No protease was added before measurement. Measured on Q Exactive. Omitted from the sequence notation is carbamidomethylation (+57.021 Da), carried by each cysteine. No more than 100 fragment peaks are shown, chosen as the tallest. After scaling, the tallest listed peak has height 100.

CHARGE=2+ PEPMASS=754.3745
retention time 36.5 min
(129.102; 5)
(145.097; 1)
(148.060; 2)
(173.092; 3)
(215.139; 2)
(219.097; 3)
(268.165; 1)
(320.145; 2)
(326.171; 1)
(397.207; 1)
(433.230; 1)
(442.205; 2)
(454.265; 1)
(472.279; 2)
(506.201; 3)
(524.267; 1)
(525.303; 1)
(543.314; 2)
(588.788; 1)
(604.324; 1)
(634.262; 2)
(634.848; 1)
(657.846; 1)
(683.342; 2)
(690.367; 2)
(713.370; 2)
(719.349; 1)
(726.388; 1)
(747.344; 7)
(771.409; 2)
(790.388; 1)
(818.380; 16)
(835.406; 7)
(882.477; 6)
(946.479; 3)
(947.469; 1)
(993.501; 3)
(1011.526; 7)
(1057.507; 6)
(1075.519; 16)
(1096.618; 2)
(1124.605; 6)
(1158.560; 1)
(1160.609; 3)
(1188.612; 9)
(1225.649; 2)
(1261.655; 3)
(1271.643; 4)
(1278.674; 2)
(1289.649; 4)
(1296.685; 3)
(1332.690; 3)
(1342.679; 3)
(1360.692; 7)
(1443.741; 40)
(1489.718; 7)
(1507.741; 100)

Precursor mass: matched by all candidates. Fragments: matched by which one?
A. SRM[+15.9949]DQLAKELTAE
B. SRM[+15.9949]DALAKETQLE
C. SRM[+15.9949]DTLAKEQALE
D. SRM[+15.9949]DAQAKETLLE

Candidate A: SRM[+15.9949]DQLAKELTAE. Matched b and y ions by option: 14 for A, 3 for B, 4 for C and 4 for D.

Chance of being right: 0.99
Interpreted peaks:
  148.060 y1
  219.097 y2
  320.145 y3
  433.230 y4
  442.205 b4-CH4SO
  472.279 int. KELT
  506.201 b4
  634.262 b5
  683.342 b6-CH4SO
  690.367 y6
  719.349 a6
  747.344 b6
  790.388 a7
  818.380 b7
  882.477 b8-CH4SO
  946.479 b8
  1011.526 b9-CH4SO
  1057.507 b9-H2O
  1075.519 b9
  1124.605 b10-CH4SO
  1160.609 a10
  1188.612 b10
  1225.649 b11-CH4SO
  1261.655 a11
  1271.643 b11-H2O
  1289.649 b11
  1296.685 b12-CH4SO
  1332.690 a12
  1342.679 b12-H2O
  1360.692 b12
  1507.741 prec